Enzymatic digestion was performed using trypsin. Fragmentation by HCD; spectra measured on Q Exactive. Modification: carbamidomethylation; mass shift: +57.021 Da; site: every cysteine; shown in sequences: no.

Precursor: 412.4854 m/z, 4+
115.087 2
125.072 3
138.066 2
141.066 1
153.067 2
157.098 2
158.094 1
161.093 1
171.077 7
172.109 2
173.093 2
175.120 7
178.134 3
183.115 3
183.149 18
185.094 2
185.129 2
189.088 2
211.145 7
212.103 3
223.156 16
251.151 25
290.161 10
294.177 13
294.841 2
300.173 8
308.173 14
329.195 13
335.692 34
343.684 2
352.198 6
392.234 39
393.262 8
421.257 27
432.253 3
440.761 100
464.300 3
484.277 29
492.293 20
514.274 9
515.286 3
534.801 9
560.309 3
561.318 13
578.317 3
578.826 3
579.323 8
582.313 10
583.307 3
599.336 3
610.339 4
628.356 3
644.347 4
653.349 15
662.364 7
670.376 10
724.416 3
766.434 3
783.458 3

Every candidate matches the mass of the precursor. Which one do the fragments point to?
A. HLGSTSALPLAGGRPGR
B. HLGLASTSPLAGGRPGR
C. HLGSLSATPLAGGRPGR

Select B (HLGLASTSPLAGGRPGR).

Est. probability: 0.99
Assignments: 157.098 -> int(SP-CO), 158.094 -> y(1)-NH3+, 161.093 -> int(ST-CO), 171.077 -> int(ST-H2O), 175.120 -> y(1)+, 183.149 -> int(PL-CO), 185.094 -> int(SP), 185.129 -> int(LA), 189.088 -> int(ST), 211.145 -> int(PL), 223.156 -> a(2)+, 251.151 -> b(2)+, 294.177 -> y(9)+++, 300.173 -> y(6)++, 308.173 -> b(3)+, 329.195 -> y(3)+, 335.692 -> y(7)++, 392.234 -> y(8)++, 393.262 -> a(4)+, 421.257 -> b(4)+, 440.761 -> y(9)++, 464.300 -> a(5)+, 484.277 -> y(10)++, 492.293 -> b(5)+, 534.801 -> y(11)++, 561.318 -> b(6)-H2O+, 578.317 -> y(12)++, 579.323 -> b(6)+, 582.313 -> y(6)-NH3+, 599.336 -> y(6)+, 653.349 -> y(7)-NH3+, 662.364 -> b(7)-H2O+, 670.376 -> y(7)+, 766.434 -> y(8)-NH3+, 783.458 -> y(8)+